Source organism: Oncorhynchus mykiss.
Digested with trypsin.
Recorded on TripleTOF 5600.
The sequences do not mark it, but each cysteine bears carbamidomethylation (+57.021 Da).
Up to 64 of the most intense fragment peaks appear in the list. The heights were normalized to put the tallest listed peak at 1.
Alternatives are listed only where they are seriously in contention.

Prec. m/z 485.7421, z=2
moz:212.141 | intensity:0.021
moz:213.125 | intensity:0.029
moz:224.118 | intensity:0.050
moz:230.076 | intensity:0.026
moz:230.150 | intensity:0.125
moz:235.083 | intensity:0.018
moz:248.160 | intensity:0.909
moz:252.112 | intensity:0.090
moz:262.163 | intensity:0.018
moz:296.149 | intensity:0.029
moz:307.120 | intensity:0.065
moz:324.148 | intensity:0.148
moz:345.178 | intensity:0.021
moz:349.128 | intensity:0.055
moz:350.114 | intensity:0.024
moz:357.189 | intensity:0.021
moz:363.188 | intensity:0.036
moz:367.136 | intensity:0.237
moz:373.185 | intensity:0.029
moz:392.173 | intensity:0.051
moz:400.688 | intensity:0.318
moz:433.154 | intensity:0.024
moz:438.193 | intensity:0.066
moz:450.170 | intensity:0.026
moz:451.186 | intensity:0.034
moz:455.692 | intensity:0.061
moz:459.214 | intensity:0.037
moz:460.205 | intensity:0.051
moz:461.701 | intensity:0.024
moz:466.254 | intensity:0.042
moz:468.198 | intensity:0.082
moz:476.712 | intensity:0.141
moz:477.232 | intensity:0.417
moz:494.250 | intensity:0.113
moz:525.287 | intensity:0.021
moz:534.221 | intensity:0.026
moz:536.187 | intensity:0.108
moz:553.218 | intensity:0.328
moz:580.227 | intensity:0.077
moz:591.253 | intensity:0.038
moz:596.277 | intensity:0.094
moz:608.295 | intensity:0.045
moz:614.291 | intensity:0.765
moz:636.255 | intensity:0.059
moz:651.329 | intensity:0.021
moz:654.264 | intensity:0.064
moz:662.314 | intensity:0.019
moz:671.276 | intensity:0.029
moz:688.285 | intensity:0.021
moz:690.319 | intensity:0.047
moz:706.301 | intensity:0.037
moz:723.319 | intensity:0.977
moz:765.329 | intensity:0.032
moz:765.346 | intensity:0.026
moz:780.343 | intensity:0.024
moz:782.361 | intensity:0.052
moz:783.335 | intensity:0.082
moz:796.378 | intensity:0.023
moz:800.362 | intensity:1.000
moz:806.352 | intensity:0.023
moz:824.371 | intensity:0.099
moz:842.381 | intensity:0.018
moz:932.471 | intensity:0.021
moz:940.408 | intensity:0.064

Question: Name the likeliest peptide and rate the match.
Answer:
#1 GIWHNDTK, probability 0.99

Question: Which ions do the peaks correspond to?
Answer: [(230.076, "int(ND)"), (230.150, "y2-H2O"), (248.160, "y2"), (296.149, "int(WH-CO)"), (324.148, "int(WH)"), (345.178, "y3-H2O"), (357.189, "b3"), (363.188, "y3"), (367.136, "int(HND)"), (392.173, "y6-NH3^2"), (400.688, "y6^2"), (459.214, "y4-H2O"), (460.205, "y4-NH3"), (466.254, "a4"), (477.232, "y4"), (494.250, "b4"), (553.218, "int(WHND)"), (596.277, "y5-H2O"), (608.295, "b5"), (614.291, "y5"), (706.301, "b6-NH3"), (723.319, "b6"), (782.361, "y6-H2O"), (783.335, "y6-NH3"), (796.378, "a7"), (800.362, "y6"), (806.352, "b7-H2O"), (824.371, "b7")]

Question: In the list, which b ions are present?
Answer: b3, b4, b5, b6 and b7.